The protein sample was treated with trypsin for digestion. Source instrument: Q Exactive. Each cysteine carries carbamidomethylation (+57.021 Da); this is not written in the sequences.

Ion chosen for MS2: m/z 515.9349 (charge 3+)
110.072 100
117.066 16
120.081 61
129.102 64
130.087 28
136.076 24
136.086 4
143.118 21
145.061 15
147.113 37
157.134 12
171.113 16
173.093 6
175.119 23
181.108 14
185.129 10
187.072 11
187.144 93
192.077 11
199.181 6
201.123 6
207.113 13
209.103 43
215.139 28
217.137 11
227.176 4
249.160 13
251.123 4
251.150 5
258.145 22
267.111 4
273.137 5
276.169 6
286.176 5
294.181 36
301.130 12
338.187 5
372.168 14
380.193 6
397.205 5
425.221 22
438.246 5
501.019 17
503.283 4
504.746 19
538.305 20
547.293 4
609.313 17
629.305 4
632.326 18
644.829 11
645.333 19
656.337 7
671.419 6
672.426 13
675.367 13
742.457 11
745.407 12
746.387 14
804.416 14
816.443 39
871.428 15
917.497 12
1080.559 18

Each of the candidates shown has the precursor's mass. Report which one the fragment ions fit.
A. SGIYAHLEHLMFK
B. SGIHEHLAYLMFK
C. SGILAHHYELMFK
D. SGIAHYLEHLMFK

Best fit: D

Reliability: 99%
Interpreted peaks: [(147.113, "y(1)"), (294.181, "y(2)"), (425.221, "y(3)"), (538.305, "y(4)"), (675.367, "y(5)"), (338.187, "y(5)^2+"), (804.416, "y(6)"), (917.497, "y(7)"), (1080.559, "y(8)"), (609.313, "y(9)^2+"), (644.829, "y(10)^2+"), (145.061, "b(2)"), (258.145, "b(3)"), (629.305, "b(6)"), (871.428, "b(8)"), (504.746, "b(9)^2+"), (129.102, "y(1)-H2O"), (130.087, "y(1)-NH3"), (276.169, "y(2)-H2O"), (117.066, "a(2)"), (143.118, "internal-GI-CO"), (157.134, "internal-IA-CO"), (171.113, "internal-GI"), (181.108, "internal-AH-CO"), (185.129, "internal-IA"), (209.103, "internal-AH"), (251.150, "internal-HL"), (267.111, "internal-EH"), (273.137, "internal-HY-CO"), (301.130, "internal-HY"), (372.168, "internal-AHY"), (380.193, "internal-LEH"), (110.072, "imm H"), (120.081, "imm F"), (136.076, "imm Y")]